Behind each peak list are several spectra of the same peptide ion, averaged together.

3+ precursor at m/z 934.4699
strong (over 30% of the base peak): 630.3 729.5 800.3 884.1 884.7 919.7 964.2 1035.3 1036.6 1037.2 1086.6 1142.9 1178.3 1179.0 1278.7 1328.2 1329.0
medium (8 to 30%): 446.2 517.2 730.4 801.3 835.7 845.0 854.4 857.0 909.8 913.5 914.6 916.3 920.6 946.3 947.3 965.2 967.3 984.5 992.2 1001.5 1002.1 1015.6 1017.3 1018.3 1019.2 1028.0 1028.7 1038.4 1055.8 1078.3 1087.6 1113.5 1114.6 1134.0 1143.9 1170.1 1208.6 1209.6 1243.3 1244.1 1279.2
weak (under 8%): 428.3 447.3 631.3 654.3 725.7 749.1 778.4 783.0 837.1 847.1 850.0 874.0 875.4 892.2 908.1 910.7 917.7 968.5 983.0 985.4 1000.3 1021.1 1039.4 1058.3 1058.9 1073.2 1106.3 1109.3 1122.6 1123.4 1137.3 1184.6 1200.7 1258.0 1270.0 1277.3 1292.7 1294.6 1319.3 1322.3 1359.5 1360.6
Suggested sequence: NTAVGDEGGYAPNLGSNAEALAVIAEAVK (confidence 99%)
Chemical formula: C120H193N33O44 | Protein: Enolase (eno, P0A6P9) | Residues whose order the peaks leave open: N1-A3, G5-D6, E7-Y10, P12-N13, G15-N17, L21-A22
What each peak is: 446.2 y4, 517.2 y5, 630.3 y6, 729.5 y7, 913.5 y9, 984.5 y10, 1113.5 y11, 1184.6 y12, 778.4 y16^2, 884.1 y18^2, 919.7 y19^2, 1122.6 y23^2, 1208.6 y25^2, 1258.0 y26^2, 964.2 b10, 1035.3 b11, 1359.5 b14, 845.0 b18^2, 909.8 b19^2, 1037.2 b22^2, 1086.6 b23^2, 1142.9 b24^2, 1179.0 b25^2, 1243.3 b26^2, 1278.7 b27^2, 1328.2 b28^2, 946.3 b10-H2O, 1017.3 b11-H2O, 1028.0 b22-H2O^2, 1134.0 b24-H2O^2, 800.3 y8 or b17-H2O^2, 835.7 y17^2 or b18-H2O^2, 1001.5 b21^2 or y20^2, 447.3 y4 isotope, 631.3 y6 isotope, 730.4 y7 isotope, 914.6 y9 isotope, 965.2 b10 isotope, 985.4 y10 isotope, 1114.6 y11 isotope, 1360.6 b14 isotope

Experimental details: Biological source: Escherichia coli. Fragmentation technique: CID. Fragments were measured at unit resolution, so match them within 0.5 m/z.